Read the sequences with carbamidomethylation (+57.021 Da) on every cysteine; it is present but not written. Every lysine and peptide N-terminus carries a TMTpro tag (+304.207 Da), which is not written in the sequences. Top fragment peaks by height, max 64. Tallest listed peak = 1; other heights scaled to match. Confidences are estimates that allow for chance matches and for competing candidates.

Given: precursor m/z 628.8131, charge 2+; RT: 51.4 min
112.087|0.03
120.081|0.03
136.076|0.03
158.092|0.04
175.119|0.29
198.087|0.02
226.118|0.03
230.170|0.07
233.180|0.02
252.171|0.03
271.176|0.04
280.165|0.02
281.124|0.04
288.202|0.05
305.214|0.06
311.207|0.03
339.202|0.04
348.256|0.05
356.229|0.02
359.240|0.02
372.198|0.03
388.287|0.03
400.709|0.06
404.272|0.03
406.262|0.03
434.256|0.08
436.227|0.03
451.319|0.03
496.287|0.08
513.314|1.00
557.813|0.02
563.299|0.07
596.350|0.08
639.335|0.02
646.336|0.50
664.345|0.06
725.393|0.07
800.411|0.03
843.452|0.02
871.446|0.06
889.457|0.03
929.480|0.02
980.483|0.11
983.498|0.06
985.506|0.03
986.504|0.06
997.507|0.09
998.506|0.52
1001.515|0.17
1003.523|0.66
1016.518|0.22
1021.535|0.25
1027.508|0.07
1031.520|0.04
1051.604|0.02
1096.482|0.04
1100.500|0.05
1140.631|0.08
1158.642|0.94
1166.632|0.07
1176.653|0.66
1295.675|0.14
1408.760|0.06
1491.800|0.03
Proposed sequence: EET(ph)PGALR
Assignment confidence: near certain
Modifications: phosphorylation on T3; Chemical formula: C44[13C]7H87N12[15N]2O20P; Theoretical neutral mass: 1255.6134 Da; Mass error: -1.4 ppm; Share of listed intensity explained: 33%; Bond coverage: 6 of 7; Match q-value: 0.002
Identified fragments:
112.087|0.03 = immonium R-NH3
120.081|0.03 = ?
136.076|0.03 = ?
158.092|0.04 = y1-NH3
175.119|0.29 = y1
198.087|0.02 = ?
226.118|0.03 = int(PGA)
230.170|0.07 = ?
233.180|0.02 = ?
252.171|0.03 = ?
271.176|0.04 = y2-NH3
280.165|0.02 = ?
281.124|0.04 = ?
288.202|0.05 = y2
305.214|0.06 = whole tag
311.207|0.03 = ?
339.202|0.04 = int(PGAL)
348.256|0.05 = ?
356.229|0.02 = ?
359.240|0.02 = y3
372.198|0.03 = ?
388.287|0.03 = ?
400.709|0.06 = ?
404.272|0.03 = ?
406.262|0.03 = a1
434.256|0.08 = b1
436.227|0.03 = ?
451.319|0.03 = ?
496.287|0.08 = y5-NH3
513.314|1.00 = y5
557.813|0.02 = ?
563.299|0.07 = b2
596.350|0.08 = y6-H3PO4
639.335|0.02 = ?
646.336|0.50 = b3-H3PO4
664.345|0.06 = ?
725.393|0.07 = y7-H3PO4
800.411|0.03 = b5-H3PO4
843.452|0.02 = ?
871.446|0.06 = b6-H3PO4
889.457|0.03 = ?
929.480|0.02 = ?
980.483|0.11 = ?
983.498|0.06 = ?
985.506|0.03 = ?
986.504|0.06 = ?
997.507|0.09 = ?
998.506|0.52 = ?
1001.515|0.17 = ?
1003.523|0.66 = ?
1016.518|0.22 = ?
1021.535|0.25 = ?
1027.508|0.07 = ?
1031.520|0.04 = ?
1051.604|0.02 = ?
1096.482|0.04 = ?
1100.500|0.05 = ?
1140.631|0.08 = ?
1158.642|0.94 = ?
1166.632|0.07 = ?
1176.653|0.66 = ?
1295.675|0.14 = ?
1408.760|0.06 = ?
1491.800|0.03 = ?

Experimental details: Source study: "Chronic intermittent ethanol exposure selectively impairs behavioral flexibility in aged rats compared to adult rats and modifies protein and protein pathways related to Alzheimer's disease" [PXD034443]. The biological material was derived from Rattus norvegicus. Proteolysis: trypsin. Spectrometer: Q Exactive HF.